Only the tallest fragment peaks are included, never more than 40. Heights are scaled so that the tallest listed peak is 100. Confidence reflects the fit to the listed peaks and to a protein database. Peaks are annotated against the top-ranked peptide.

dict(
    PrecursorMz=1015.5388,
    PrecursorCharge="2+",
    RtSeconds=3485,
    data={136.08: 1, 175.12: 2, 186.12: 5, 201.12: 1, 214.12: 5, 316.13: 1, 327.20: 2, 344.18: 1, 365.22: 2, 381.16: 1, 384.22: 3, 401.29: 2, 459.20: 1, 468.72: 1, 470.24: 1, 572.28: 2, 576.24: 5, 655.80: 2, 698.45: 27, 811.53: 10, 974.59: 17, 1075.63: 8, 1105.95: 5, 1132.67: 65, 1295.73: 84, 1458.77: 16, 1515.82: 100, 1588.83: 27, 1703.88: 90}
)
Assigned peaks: Y immonium = 136.08; y1 = 175.12; a2 = 186.12; internal TV = 201.12; b2 = 214.12; b3 = 327.20; b4 = 384.22; y3 = 401.29; b6 = 572.28; y6 = 698.45; y7 = 811.53; y8 = 974.59; y9 = 1075.63; y10 = 1132.67; y11 = 1295.73; y12 = 1458.77; y13 = 1515.82; y15 = 1703.88
Call: NVIGMGYYGTYLPTVILR
Posterior probability: 99%
PTMs: none
Molecular formula: C95H148N22O25S
Theoretical neutral mass: 2029.0707 Da
Explained intensity: 90%
Cleavages seen: 13 of 17
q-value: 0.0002

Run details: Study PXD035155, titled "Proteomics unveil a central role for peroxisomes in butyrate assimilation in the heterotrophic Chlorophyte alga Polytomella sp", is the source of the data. Species sampled: Polytomella sp. SAG 198.80. The sample: strain: SAG 198.80; material: cells; medium: HAP medium with acetate (1 gC/L); time: exponential growth phase. Digestion of the proteins employed trypsin. The data come from Q Exactive HF.